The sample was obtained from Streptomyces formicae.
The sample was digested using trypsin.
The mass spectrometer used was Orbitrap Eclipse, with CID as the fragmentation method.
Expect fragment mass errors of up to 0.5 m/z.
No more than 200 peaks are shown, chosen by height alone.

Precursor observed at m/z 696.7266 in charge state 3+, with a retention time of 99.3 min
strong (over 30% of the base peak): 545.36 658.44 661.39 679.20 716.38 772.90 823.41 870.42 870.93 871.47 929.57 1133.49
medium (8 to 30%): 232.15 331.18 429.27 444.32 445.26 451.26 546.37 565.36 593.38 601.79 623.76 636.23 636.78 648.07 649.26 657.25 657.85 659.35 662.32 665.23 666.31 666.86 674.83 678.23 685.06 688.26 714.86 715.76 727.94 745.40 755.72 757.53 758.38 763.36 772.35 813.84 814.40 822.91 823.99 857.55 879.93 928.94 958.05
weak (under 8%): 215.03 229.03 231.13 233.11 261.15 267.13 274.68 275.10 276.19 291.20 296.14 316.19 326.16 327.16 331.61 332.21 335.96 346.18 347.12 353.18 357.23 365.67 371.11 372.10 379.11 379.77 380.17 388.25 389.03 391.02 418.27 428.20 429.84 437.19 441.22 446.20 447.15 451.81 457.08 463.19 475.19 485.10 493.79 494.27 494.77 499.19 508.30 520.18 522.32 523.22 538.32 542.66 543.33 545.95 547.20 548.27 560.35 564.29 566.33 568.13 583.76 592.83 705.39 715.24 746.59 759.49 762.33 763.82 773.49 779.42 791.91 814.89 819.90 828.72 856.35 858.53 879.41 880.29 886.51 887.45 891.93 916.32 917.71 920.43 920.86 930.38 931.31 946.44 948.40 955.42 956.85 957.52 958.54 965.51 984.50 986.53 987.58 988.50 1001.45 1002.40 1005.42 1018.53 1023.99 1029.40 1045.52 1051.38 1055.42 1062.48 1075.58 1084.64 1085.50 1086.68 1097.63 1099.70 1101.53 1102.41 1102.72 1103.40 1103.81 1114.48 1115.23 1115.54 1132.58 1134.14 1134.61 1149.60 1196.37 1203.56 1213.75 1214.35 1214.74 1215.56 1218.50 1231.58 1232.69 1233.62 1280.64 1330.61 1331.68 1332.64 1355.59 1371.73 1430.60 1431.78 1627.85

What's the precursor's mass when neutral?
2087.158 Da, the result of (m/z minus 1.00728) times 3.

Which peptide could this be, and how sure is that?
[TMTpro]-LGWPVEDTEVITLVGR (prob. 99%)

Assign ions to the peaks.
232.15: y2
331.18: y3
444.32: y4
545.36: y5
658.44: y6
757.53: y7
886.51: y8
987.58: y9
1102.72: y10
1231.58: y11
714.86: y13++
418.27: b1
661.39: b3
857.55: b5
429.27: b5++
986.53: b6
1101.53: b7
601.79: b8++
715.76: b10++
772.90: b11++
823.41: b12++
879.93: b13++
928.94: b14++
957.52: b15++
763.36: b11-H2O++
870.42: b13-H2O++
445.26: y4 isotope
659.35: y6 isotope
662.32: b3 isotope
858.53: b5 isotope
887.45: y8 isotope
988.50: y9 isotope

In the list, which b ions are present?
b1, b3, b5, b6, b7, b8, b10, b11, b12, b13, b14 and b15.

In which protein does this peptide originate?
Cobalt-precorrin-6y C5-methyltransferase (KY5_6088c, A0A291QHW5), residues 125 to 140.

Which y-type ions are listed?
y2, y3, y4, y5, y6, y7, y8, y9, y10, y11 and y13.